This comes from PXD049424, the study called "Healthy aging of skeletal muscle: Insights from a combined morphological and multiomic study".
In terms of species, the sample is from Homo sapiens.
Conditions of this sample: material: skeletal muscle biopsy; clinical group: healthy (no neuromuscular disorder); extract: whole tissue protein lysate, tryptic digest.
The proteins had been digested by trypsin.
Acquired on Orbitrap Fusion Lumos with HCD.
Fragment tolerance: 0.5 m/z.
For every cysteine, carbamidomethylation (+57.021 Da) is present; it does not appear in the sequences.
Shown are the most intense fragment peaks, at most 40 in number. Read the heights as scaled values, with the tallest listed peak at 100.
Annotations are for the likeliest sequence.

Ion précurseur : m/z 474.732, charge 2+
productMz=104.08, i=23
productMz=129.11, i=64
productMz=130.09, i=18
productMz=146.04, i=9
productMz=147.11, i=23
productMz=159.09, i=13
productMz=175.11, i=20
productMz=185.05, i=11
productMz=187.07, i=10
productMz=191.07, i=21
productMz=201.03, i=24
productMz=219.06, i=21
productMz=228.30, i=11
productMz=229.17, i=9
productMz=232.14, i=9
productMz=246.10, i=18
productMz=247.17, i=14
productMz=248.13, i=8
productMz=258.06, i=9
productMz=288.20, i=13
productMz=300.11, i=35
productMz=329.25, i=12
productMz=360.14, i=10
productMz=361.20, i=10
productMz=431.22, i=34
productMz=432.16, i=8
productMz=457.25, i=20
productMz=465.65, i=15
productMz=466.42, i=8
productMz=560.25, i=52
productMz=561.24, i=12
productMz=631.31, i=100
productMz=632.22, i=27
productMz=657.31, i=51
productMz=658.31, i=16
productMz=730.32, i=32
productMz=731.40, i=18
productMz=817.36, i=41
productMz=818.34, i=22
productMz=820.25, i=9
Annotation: 175.11 = y1 +R; 232.14 = y2 +G; 360.14 = y3 +Q; 431.22 = y4 +A; 560.25 = y5 +E; 631.31 = y6 +A; 730.32 = y7 +V; 817.36 = y8 +S; 219.06 = b2 +MS; 201.03 = b2-H2O; 300.11 = b3-H2O; 191.07 = a2; 465.65 = parent-H2O^2; 432.16 = y4 isotope; 561.24 = y5 isotope; 632.22 = y6 isotope; 731.40 = y7 isotope; 818.34 = y8 isotope
Match: MSVAEAQGR
Confidence in the match: high
Formula: C37H65N13O14S; Bond coverage: 8 of 8; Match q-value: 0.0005; Order not shown by the fragments: none